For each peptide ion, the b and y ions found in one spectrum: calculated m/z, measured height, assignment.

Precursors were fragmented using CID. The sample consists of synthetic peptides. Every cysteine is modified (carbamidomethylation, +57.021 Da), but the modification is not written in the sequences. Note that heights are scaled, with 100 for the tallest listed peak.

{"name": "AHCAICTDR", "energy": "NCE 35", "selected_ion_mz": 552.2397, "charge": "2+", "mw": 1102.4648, "mass_to_charge": [895.376, 209.103, 516.721, 735.345, 369.134, 664.308, 929.360, 440.171, 713.286, 391.194, 175.119, 814.333, 290.146, 465.184, 448.192, 332.658, 368.176, 276.116, 357.147, 277.131, 1032.435], "rel_int": [100, 35, 32, 26, 14, 12, 8, 8, 5, 5, 5, 3, 2, 1, 1, 1, 1, 1, 1, 1, 1], "ion": ["y7", "b2", "y8^2+", "y6", "b3", "y5", "b8", "b4", "b6", "y3", "y1", "b7", "y2", "b8^2+", "y7^2+", "y5^2+", "y6^2+", "y4^2+", "b6^2+", "b5^2+", "y8"]}

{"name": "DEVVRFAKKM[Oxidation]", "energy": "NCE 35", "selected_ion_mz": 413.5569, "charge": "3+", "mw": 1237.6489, "mass_to_charge": [497.797, 448.263, 245.077, 398.729, 562.318, 537.309, 344.145, 493.280, 473.261, 422.243, 166.053, 300.161, 373.695, 294.148, 640.349, 320.678, 599.315, 247.144, 443.214, 945.515, 746.383, 817.420, 796.450, 895.518, 994.587], "rel_int": [100, 37, 22, 19, 8, 6, 6, 5, 3, 2, 2, 2, 2, 2, 1, 1, 1, 1, 1, 1, 1, 1, 1, 1, 1], "ion": ["y8^2+", "y7^2+", "b2", "y6^2+", "y9^2+", "b9^2+", "b3", "y4", "b8^2+", "y3", "y1", "b5^2+", "b6^2+", "y2", "y5", "y5^2+", "b5", "y4^2+", "b4", "b8", "b6", "b7", "y6", "y7", "y8"]}

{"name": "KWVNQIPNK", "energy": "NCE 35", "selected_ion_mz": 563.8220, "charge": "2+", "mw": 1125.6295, "mass_to_charge": [998.542, 769.436, 358.208, 812.462, 713.394, 471.293, 980.531, 414.250, 261.156, 656.352, 499.775, 315.182, 866.488, 599.351, 528.293, 300.179, 357.201, 328.679, 385.221], "rel_int": [100, 87, 83, 61, 33, 13, 12, 9, 6, 6, 5, 5, 5, 5, 3, 1, 1, 1, 1], "ion": ["y8", "b6", "y3", "y7", "y6", "y4", "b8", "b3", "y2", "b5", "y8^2+", "b2", "b7", "y5", "b4", "y5^2+", "y6^2+", "b5^2+", "b6^2+"]}

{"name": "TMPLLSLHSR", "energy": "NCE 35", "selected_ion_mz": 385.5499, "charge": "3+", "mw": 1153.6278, "mass_to_charge": [461.777, 233.095, 527.297, 356.709, 300.167, 413.251, 712.410, 262.151, 512.294, 399.210, 599.326, 175.119, 556.316, 200.109, 825.494, 330.148, 643.348, 443.232, 756.432], "rel_int": [100, 12, 1, 1, 1, 1, 1, 1, 1, 1, 1, 1, 1, 1, 1, 1, 1, 1, 1], "ion": ["y8^2+", "b2", "y9^2+", "y6^2+", "y5^2+", "y7^2+", "y6", "y2", "y4", "y3", "y5", "y1", "b5", "y3^2+", "y7", "b3", "b6", "b4", "b7"]}

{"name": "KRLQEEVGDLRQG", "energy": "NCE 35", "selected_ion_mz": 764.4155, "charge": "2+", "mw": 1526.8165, "mass_to_charge": [1055.548, 473.283, 662.870, 744.400, 726.900, 700.368, 873.442, 784.431, 655.389, 1243.628, 645.331, 398.287, 1002.485, 883.500, 526.346, 1168.632, 285.203, 1130.544, 528.278, 360.199, 940.521, 565.775, 1399.729, 1324.733, 323.169, 437.225], "rel_int": [100, 80, 13, 10, 9, 8, 6, 6, 6, 4, 3, 2, 2, 2, 2, 1, 1, 1, 1, 1, 1, 1, 1, 1, 1, 1], "ion": ["b9", "y4", "b11^2+", "y7", "b12^2+", "y12^2+", "y8", "b6", "b5", "y11", "y6", "b3", "y9", "b7", "b4", "b10", "b2", "y10", "b9^2+", "y3", "b8", "y10^2+", "y12", "b11", "y6^2+", "y8^2+"]}

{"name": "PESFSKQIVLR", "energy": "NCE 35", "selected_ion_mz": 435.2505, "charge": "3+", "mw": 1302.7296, "mass_to_charge": [539.324, 500.355, 603.846, 387.271, 676.330, 628.414, 227.103, 288.203, 314.135, 314.711, 402.698, 175.119, 459.240, 548.235, 495.808, 565.316, 338.669, 461.203, 378.758, 508.774, 804.389, 843.541, 756.509, 194.139, 917.473, 1016.541, 990.609], "rel_int": [100, 71, 61, 52, 38, 35, 25, 21, 17, 17, 14, 12, 11, 10, 10, 8, 8, 8, 7, 4, 2, 2, 2, 1, 1, 1, 1], "ion": ["y9^2+", "y4", "y10^2+", "y3", "b6", "y5", "b2", "y2", "b3", "y5^2+", "b7^2+", "y1", "b8^2+", "b5", "y8^2+", "b10^2+", "b6^2+", "b4", "y6^2+", "b9^2+", "b7", "y7", "y6", "y3^2+", "b8", "b9", "y8"]}

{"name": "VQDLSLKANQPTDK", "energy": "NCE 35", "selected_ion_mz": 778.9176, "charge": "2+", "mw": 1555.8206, "mass_to_charge": [460.240, 665.354, 901.474, 1101.590, 1097.595, 607.841, 1014.558, 1329.701, 343.161, 702.342, 773.379, 705.865, 656.361, 1410.722, 729.383, 855.493, 969.536, 428.250, 551.299, 1214.674, 588.299, 456.245, 262.140, 485.272, 1295.695, 228.134, 543.277, 363.187, 648.351, 784.456, 549.301, 387.193, 1194.648], "rel_int": [100, 89, 88, 79, 78, 71, 53, 51, 47, 44, 39, 26, 25, 24, 24, 23, 22, 18, 18, 17, 12, 11, 10, 8, 8, 8, 7, 7, 5, 4, 4, 3, 2], "ion": ["y4", "y12^2+", "y8", "y10", "b10", "y11^2+", "y9", "y12", "b3", "y6", "y7", "b13^2+", "b6", "b13", "y13^2+", "b8", "b9", "b8^2+", "y10^2+", "y11", "y5", "b4", "y2", "b9^2+", "b12", "b2", "b5", "y3", "b12^2+", "b7", "b10^2+", "y7^2+", "b11"]}

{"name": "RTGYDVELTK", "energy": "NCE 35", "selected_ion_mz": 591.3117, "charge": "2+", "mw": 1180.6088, "mass_to_charge": [821.379, 934.463, 1035.510, 361.245, 248.160, 692.336, 518.259, 1025.515, 490.287, 478.241, 593.268, 411.193, 467.735, 924.467, 704.383, 346.672, 258.156, 315.178, 434.227, 867.446], "rel_int": [100, 88, 48, 39, 30, 17, 13, 10, 8, 8, 6, 4, 3, 3, 2, 1, 1, 1, 1, 1], "ion": ["b7", "b8", "b9", "y3", "y2", "b6", "b9^2+", "y9", "y4", "b4", "b5", "b7^2+", "b8^2+", "y8", "y6", "b6^2+", "b2", "b3", "y7^2+", "y7"]}

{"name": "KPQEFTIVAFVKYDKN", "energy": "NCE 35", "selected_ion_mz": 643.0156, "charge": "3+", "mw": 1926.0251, "mass_to_charge": [844.456, 833.946, 897.993, 899.972, 913.478, 984.515, 667.341, 766.409, 731.372, 943.525, 1014.562, 539.246, 492.761, 787.417, 598.837, 472.266, 851.446, 542.295, 457.243, 507.785, 1083.583, 1161.630, 581.319, 776.432, 1260.699, 383.708, 630.325, 722.895, 226.155, 483.256, 261.156, 422.732, 366.190, 694.900, 649.361, 376.183, 334.174, 242.132, 354.214, 1196.667, 1444.783, 270.127, 1297.715, 1573.826, 1388.794], "rel_int": [100, 83, 68, 60, 54, 48, 48, 43, 43, 39, 38, 30, 28, 24, 22, 21, 21, 20, 20, 19, 13, 13, 12, 11, 10, 9, 9, 9, 9, 8, 8, 5, 5, 5, 4, 4, 3, 2, 1, 1, 1, 1, 1, 1, 1], "ion": ["b7", "b14^2+", "b15^2+", "y15^2+", "y7", "y8", "y5", "y6", "b6", "b8", "b9", "y4", "y8^2+", "y13^2+", "y10^2+", "b8^2+", "y14^2+", "y9^2+", "y7^2+", "b9^2+", "y9", "b10", "b10^2+", "b13^2+", "b11", "y6^2+", "b5", "y12^2+", "b2", "b4", "y2", "b7^2+", "b6^2+", "b12^2+", "y11^2+", "y3", "y5^2+", "b4^2+", "b3", "y10", "y12", "y4^2+", "y11", "y13", "b12"]}

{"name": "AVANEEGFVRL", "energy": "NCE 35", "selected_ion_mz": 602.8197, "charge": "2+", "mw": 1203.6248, "mass_to_charge": [537.272, 517.767, 591.361, 720.404, 288.203, 1034.526, 387.271, 917.436, 963.489, 849.446, 485.235, 534.340, 818.368, 242.150, 482.248, 567.301, 614.278, 356.193, 671.299, 171.113, 425.227, 1073.537, 296.184], "rel_int": [100, 56, 49, 48, 47, 44, 28, 24, 24, 20, 18, 15, 8, 8, 6, 6, 5, 5, 2, 2, 1, 1, 1], "ion": ["b10^2+", "y9^2+", "y5", "y6", "y2", "y9", "y3", "b9", "y8", "y7", "b5", "y4", "b8", "b3", "y8^2+", "y10^2+", "b6", "b4", "b7", "b2", "y7^2+", "b10", "y5^2+"]}